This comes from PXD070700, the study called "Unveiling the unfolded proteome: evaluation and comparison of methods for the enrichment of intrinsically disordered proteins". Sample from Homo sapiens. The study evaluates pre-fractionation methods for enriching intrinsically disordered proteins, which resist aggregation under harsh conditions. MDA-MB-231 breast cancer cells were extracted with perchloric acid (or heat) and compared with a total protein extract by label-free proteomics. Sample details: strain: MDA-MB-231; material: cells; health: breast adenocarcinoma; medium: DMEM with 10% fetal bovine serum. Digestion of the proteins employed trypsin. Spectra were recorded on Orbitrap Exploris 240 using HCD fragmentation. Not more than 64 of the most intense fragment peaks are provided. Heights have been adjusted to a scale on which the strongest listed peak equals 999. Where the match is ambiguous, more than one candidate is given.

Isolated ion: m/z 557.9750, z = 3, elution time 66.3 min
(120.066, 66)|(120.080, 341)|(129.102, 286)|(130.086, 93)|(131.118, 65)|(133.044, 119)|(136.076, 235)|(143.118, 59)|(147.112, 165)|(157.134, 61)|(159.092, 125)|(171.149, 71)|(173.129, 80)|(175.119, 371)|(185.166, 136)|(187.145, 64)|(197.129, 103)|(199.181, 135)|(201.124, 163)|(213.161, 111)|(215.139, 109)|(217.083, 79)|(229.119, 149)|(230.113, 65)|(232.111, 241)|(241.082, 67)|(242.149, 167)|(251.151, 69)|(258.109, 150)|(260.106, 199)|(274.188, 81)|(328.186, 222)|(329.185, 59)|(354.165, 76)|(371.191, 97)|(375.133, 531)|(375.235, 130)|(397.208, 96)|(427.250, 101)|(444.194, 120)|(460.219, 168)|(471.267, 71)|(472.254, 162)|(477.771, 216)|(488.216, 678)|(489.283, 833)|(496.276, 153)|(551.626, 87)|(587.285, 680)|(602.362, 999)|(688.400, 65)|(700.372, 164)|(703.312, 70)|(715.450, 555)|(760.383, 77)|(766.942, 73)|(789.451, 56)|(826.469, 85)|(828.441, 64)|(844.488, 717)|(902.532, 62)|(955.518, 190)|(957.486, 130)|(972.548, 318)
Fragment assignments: 133.044 -> a1 | 173.129 -> internal TV-CO | 175.119 -> y1 | 185.166 -> internal LV-CO | 201.124 -> internal TV | 213.161 -> internal LV | 229.119 -> internal DL | 230.113 -> internal QE-CO | 232.111 -> a2 | 242.149 -> internal IQ | 258.109 -> internal QE | 260.106 -> b2 | 274.188 -> y2 | 328.186 -> internal VDL | 371.191 -> internal IQE | 375.133 -> b3 | 375.235 -> y3 | 471.267 -> y4-H2O | 472.254 -> y4-NH3 | 477.771 -> y8-H2O^2+ | 488.216 -> b4 | 489.283 -> y4 | 587.285 -> b5 | 602.362 -> y5 | 700.372 -> b6 | 715.450 -> y6 | 826.469 -> y7-H2O | 844.488 -> y7 | 955.518 -> y8-NH3 | 972.548 -> y8
Potential peptides:
1. C[+57.0215]VDLVIQELINTVR: 0.99
Mods: carbamidomethylation on C1 | Formula: C72H126N20O23S | Theoretical neutral mass: 1670.9025 Da | Share of listed intensity explained: 70% | Bond coverage: 12 of 13 | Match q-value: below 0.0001 | Source protein: Dynamin-2 (DNM2, P50570) | Position in protein: 427-440 | Taxon: Homo sapiens | Residues whose order the peaks leave open: C1-V2